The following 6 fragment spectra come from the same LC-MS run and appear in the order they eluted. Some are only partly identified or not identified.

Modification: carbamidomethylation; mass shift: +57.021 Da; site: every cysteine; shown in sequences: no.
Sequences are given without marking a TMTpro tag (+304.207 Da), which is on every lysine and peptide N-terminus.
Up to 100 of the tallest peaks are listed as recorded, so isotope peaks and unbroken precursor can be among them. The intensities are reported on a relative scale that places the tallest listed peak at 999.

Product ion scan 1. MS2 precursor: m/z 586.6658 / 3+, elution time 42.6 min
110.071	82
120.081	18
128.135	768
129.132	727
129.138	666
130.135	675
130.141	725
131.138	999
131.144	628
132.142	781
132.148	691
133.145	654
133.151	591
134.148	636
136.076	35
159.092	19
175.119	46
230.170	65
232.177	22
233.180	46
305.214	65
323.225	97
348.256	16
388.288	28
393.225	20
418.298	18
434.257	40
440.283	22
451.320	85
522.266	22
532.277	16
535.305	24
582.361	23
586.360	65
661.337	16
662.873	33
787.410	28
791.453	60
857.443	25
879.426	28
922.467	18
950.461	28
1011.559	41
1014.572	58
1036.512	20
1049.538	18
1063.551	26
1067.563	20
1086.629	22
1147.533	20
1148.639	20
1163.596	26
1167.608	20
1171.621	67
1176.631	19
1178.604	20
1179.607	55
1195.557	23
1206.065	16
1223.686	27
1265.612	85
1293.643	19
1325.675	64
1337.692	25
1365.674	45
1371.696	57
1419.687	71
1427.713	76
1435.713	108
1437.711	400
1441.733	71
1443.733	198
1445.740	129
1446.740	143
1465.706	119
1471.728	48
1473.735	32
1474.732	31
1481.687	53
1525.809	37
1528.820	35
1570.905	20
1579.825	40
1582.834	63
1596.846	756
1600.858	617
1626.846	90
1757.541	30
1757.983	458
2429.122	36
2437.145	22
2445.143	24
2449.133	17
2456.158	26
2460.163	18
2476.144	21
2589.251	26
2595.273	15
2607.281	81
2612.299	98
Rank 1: no confident match

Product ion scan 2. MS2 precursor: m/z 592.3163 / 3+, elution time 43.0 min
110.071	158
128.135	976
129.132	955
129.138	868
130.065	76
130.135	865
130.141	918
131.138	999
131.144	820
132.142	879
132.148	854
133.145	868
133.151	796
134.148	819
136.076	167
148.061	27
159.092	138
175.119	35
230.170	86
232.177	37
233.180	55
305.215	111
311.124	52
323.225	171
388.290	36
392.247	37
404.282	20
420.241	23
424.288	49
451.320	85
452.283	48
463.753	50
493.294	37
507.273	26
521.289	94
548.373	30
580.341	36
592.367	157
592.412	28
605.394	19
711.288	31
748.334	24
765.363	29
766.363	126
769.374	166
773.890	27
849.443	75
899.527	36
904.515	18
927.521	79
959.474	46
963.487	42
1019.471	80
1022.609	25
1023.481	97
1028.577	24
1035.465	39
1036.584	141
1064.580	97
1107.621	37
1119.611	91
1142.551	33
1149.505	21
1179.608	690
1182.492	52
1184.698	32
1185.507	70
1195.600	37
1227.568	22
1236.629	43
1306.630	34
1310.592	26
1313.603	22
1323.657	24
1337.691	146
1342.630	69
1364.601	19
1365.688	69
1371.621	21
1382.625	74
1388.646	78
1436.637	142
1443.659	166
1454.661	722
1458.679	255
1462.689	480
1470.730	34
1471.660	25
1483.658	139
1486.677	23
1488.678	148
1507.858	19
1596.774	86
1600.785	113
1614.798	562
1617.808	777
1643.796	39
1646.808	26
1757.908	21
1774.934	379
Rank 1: unassigned

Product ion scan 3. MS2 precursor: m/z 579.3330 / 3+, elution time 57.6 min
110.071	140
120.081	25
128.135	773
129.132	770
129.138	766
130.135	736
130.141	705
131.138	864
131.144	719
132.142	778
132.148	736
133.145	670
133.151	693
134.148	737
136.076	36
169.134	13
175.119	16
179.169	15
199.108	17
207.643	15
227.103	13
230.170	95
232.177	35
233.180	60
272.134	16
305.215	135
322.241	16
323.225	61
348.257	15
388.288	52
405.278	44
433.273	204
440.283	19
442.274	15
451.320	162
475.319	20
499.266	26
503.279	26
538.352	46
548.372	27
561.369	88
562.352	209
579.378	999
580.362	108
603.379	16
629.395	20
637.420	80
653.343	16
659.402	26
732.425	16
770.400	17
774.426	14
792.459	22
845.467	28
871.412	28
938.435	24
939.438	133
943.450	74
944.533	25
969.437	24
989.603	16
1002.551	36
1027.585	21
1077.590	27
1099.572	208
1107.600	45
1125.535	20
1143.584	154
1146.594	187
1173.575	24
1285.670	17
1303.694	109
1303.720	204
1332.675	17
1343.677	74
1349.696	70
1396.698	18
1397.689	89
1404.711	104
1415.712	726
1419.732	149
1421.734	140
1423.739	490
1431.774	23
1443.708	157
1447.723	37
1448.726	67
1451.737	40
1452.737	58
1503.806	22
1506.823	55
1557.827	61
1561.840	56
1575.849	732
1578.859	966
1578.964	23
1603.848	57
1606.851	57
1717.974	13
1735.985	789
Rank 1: QPVYVADVSK, carrying a sodium ion in place of a proton (+21.982 Da) at an undetermined site
Conf.: 0.40
Alternatives: something unlisted [0.60]
Peak identities: 131.14 tag reporter, 1735.99 precursor, 132.14 tag reporter, 128.14 tag reporter, 129.13 tag reporter, 129.14 tag reporter, 134.15 tag reporter, 130.14 tag reporter, 132.15 tag reporter, 131.14 tag reporter, 130.14 tag reporter, 133.15 tag reporter, 133.15 tag reporter, 1099.57 b7, 433.27 b1, 1303.72 y9, 451.32 y1, 305.22 intact tag, 637.42 y3, 538.35 y2, 1107.60 y7, 405.28 a1, 136.08 imm Y, 845.47 y5, 944.53 y6, 792.46 b4, 629.40 b3, 1285.67 b9, 774.43 y4

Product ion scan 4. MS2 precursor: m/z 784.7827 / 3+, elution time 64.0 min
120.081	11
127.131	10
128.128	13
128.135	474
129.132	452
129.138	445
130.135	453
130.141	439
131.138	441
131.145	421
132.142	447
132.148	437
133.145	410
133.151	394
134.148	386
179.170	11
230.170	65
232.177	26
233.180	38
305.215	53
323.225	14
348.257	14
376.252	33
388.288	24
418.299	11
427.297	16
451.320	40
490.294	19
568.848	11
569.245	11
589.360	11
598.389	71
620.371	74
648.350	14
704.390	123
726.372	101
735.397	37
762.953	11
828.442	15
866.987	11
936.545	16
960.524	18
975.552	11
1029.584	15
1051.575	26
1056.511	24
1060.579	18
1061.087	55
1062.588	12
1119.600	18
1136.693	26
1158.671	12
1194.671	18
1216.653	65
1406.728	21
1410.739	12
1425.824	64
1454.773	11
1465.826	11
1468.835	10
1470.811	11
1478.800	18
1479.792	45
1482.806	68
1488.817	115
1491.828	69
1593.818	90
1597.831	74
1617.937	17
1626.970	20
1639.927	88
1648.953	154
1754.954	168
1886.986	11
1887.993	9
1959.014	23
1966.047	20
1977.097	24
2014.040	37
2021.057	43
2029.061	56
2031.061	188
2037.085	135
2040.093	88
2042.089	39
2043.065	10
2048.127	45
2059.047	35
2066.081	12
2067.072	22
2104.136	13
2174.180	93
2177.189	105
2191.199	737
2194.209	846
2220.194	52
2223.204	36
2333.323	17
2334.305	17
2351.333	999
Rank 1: no reliable match

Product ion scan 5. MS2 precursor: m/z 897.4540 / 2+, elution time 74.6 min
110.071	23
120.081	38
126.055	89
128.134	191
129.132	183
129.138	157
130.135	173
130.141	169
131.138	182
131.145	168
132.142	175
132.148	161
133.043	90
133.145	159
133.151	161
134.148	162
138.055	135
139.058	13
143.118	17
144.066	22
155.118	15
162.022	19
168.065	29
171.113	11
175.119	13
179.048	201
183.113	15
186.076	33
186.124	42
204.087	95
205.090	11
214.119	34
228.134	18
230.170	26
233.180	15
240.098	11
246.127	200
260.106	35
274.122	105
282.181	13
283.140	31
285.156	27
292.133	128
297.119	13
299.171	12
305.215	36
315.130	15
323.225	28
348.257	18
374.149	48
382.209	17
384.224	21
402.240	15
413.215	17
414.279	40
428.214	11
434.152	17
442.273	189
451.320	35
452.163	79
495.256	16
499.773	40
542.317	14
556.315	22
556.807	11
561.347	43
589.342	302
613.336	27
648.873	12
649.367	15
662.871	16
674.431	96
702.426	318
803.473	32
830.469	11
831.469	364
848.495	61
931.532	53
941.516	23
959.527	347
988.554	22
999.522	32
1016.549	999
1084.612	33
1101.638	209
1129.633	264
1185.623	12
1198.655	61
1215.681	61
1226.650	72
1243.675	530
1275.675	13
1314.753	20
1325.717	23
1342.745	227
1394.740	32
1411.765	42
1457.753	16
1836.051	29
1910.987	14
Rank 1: HFIEQGINVCLC
Conf.: 0.99
Peak identities: 1016.55 b6, 1243.68 b8, 831.47 b4, 959.53 b5, 702.43 b3, 589.34 b2, 1129.63 b7, 1342.75 b9, 1101.64 a7, 179.05 y1, 128.13 tag reporter, 442.27 b1, 129.13 tag reporter, 131.14 tag reporter, 132.14 tag reporter, 130.14 tag reporter, 130.14 tag reporter, 131.15 tag reporter, 134.15 tag reporter, 133.15 tag reporter, 132.15 tag reporter, 133.15 tag reporter, 129.14 tag reporter, 292.13 y2, 274.12 y2-H2O, 674.43 a3, 133.04 imm C(cam), 452.16 y3, 1226.65 b8-NH3, 1215.68 a8, 931.53 a5, 374.15 internal-NVC, 561.35 a2, 186.12 internal-NV-CO, 499.77 b6-H2O 2+, 414.28 a1, 120.08 imm F, 305.22 intact tag, 260.11 internal-VC, 214.12 internal-NV, 999.52 b6-NH3, 803.47 a4, 285.16 internal-GIN, 613.34 b8-H2O 2+, 110.07 imm H, 1325.72 b9-NH3, 941.52 b5-H2O, 988.55 a6, 556.32 b7-H2O 2+, 384.22 internal-GINV, 1314.75 a9, 228.13 internal-IN, 434.15 y3-H2O, 413.22 internal-QGIN, 143.12 internal-GI-CO, 662.87 b9-H2O 2+, 315.13 internal-EQG, 297.12 internal-EQG-H2O, 299.17 internal-QGI, 428.21 internal-IEQG, 556.81 b7-NH3 2+, 171.11 internal-GI

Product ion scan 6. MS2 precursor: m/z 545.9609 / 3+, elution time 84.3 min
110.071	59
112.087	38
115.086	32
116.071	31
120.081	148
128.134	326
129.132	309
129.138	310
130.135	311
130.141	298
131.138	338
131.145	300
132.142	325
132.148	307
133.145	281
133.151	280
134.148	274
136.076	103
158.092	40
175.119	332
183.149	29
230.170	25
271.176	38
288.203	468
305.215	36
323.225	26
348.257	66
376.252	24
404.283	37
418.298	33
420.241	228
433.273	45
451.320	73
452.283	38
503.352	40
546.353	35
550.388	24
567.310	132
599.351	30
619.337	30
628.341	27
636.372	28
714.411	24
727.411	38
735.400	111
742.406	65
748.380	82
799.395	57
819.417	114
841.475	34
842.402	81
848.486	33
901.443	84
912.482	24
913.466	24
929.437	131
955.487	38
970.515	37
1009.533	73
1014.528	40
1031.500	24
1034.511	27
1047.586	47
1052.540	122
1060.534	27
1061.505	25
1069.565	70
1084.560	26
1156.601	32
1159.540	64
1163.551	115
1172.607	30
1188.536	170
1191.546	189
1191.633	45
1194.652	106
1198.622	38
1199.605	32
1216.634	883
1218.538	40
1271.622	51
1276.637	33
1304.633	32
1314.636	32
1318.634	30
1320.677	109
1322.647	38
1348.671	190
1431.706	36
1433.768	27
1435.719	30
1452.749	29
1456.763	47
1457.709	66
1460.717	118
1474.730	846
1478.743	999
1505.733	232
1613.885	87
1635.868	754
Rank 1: DFPLTGYVELR and a sodium ion in place of a proton (+21.982 Da), position not fixed by the fragments
Conf.: 0.90
Peak identities: 1216.63 y10, 1635.87 precursor, 288.20 y2, 131.14 tag reporter, 175.12 y1, 128.13 tag reporter, 132.14 tag reporter, 130.14 tag reporter, 129.14 tag reporter, 129.13 tag reporter, 132.15 tag reporter, 131.15 tag reporter, 130.14 tag reporter, 133.15 tag reporter, 133.15 tag reporter, 134.15 tag reporter, 420.24 b1, 1348.67 b9, 120.08 imm F, 567.31 b2, 1052.54 y9-NH3, 1320.68 a9, 136.08 imm Y, 842.40 y7-NH3, 1069.57 y9, 158.09 y1-NH3, 112.09 imm R-NH3, 1198.62 y10-H2O, 271.18 y2-NH3, 955.49 y8-NH3, 305.22 intact tag, 1199.61 y10-NH3, 636.37 a3

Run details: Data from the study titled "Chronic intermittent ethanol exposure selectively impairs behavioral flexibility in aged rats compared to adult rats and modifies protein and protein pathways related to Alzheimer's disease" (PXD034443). Sample species: Rattus norvegicus. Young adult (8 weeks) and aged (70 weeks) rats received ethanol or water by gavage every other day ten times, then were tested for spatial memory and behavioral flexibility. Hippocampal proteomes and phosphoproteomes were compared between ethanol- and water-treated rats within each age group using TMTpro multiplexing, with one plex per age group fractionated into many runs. Sample conditions: material: hippocampus; time: aged (70 weeks old at start); tmt mix: ethanol gavage and water gavage rats; fraction: 4. Proteolysis was carried out with trypsin. The spectra were recorded on Q Exactive HF.